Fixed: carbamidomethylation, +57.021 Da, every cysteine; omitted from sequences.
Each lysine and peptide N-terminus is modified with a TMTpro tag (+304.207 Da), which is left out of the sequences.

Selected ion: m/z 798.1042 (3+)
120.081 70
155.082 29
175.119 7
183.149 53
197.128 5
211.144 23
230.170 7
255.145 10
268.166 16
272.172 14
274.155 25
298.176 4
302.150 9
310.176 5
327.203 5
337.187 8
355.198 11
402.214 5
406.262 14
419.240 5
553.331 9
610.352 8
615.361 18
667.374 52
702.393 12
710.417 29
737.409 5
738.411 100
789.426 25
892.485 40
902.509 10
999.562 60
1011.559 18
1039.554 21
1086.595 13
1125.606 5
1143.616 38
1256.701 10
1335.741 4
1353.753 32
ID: TFGGAPGFPLGSPLSSPVFPR
Conf.: 0.99
Molecular formula: C107[13C]7H171N25[15N]2O29; Error: -0.2 ppm; Bond coverage: 18 of 20; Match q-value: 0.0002; Protein: Desmin (DES, P17661); Location: 17-37; Measured neutral mass: 2391.291 Da
Labelled peaks: imm(F) (120.081), internal PG (155.082), y1 (175.119), internal PL-CO (183.149), internal PV (197.128), internal PL (211.144), y2-NH3 (255.145), internal PLG (268.166), y2 (272.172), internal SPL (298.176), internal PGF (302.150), internal PLGS (355.198), y3-NH3 (402.214), b1 (406.262), y3 (419.240), b2 (553.331), b3 (610.352), y5 (615.361), b4 (667.374), y6 (702.393), a5 (710.417), b5 (738.411), y7 (789.426), b7 (892.485), y8 (902.509), y9 (999.562), a8 (1011.559), b8 (1039.554), y10 (1086.595), y11-H2O (1125.606), y11 (1143.616), y12 (1256.701), y13-H2O (1335.741), y13 (1353.753)

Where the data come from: Taxon: Homo sapiens. The proteins were cleaved with trypsin. MS instrument: Orbitrap Exploris 480 | fragmentation: HCD.